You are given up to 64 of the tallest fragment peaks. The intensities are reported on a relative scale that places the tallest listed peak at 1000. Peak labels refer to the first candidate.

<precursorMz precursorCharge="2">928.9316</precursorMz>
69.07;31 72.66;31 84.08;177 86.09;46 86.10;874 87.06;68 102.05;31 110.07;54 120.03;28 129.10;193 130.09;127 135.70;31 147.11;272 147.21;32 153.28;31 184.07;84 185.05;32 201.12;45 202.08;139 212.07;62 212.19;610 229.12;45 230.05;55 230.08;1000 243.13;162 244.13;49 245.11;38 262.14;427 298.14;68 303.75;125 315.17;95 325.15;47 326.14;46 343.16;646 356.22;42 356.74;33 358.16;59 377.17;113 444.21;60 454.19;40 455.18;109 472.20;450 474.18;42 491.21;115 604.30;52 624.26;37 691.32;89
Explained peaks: imm(K-17) = 84.08 | imm(L/I) = 86.10 | a1 = 87.06 | imm(E) = 102.05 | imm(H) = 110.07 | y1-18 = 129.10 | y1-17 = 130.09 | y1 = 147.11 | int IS = 201.12 | a2 = 202.08 | b2-18 = 212.07 | int DI = 229.12 | b2 = 230.08 | int IE = 243.13 | y2-18 = 244.13 | y2-17 = 245.11 | y2 = 262.14 | a3 = 315.17 | b3-18 = 325.15 | b3-17 = 326.14 | b3 = 343.16 | int IEI = 356.22 | int DIE = 358.16 | y3 = 377.17 | a4 = 444.21 | b4-18 = 454.19 | b4-17 = 455.18 | b4 = 472.20 | y4-17 = 474.18 | y4 = 491.21 | y5 = 604.30 | y6 = 691.32
Top candidate: NDIEISEHDLSLNDDK
Chance of being right: 99%
Explained intensity: 82% | Protein: YtxH domain-containing protein (FTRO_0060130, A0A3F3H3V3) | Protein's organism: Fructobacillus tropaeoli

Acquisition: Sample species: Fructobacillus tropaeoli. Sample details: strain: CRL 2034; material: cell-free extract; medium: MRSf; time: 24 h growth; extract: size-exclusion chromatography selenium peak fraction, trypsin digest. The proteins had been digested by trypsin. MS2 spectra: HCD, acquired on Q Exactive HF.